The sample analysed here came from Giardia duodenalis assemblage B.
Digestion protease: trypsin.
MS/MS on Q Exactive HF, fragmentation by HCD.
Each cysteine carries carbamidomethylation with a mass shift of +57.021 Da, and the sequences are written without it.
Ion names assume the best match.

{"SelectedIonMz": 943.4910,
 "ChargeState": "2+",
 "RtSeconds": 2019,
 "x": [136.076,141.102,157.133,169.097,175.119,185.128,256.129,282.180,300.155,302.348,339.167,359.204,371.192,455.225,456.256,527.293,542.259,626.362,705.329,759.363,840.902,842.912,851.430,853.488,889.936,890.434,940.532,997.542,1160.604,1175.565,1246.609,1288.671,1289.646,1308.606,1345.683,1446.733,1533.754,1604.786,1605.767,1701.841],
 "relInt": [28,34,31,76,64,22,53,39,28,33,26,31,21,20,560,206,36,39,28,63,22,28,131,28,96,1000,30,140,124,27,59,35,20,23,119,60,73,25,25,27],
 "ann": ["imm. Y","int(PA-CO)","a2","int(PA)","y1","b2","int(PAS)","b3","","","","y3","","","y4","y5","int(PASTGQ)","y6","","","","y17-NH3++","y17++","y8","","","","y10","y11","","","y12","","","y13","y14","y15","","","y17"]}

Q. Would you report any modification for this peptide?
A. None.

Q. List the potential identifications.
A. ALPASTGQYGSNLVAPPSR - near certain

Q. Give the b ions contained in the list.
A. b2 and b3.